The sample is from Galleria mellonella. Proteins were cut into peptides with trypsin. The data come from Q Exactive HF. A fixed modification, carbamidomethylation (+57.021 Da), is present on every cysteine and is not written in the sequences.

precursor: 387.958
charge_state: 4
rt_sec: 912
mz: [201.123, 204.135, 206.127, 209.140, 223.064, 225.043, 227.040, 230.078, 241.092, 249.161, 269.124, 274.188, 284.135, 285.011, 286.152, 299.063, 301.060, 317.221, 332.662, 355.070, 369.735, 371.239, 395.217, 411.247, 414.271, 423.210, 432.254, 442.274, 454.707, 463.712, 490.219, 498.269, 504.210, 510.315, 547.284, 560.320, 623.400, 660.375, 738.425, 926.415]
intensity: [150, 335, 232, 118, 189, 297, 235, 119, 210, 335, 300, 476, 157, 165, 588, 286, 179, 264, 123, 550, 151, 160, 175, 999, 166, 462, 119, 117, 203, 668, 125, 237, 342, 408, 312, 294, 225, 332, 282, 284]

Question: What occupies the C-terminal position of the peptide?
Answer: That is arginine (R).

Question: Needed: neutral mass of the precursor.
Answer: Computed: 1547.803 Da. Method: (m/z − 1.00728) × 4.

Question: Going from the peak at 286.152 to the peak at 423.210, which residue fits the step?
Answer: The spacing comes out at 137.058. That corresponds to histidine (H), residue mass 137.059.

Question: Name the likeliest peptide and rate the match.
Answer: ERHPGSFDIVHVR, 0.99

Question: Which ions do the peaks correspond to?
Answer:
y2: 274.19
y3: 411.25
y3^2+: 206.13
y4: 510.32
y5: 623.40
y6: 738.43
b2: 286.15
b3: 423.21
b6^2+: 332.66
b8: 926.42
b8^2+: 463.71
b2-NH3: 269.12
b8-H2O^2+: 454.71
a3: 395.22
int PGSFD: 504.21

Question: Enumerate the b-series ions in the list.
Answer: b2, b3, b6 and b8.

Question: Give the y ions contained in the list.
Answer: y2, y3, y4, y5 and y6.

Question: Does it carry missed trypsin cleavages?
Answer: Uncut after R2; total 1.

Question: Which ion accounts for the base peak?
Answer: m/z 411.247 = y3; the last 3 residues (HVR), charge 1+.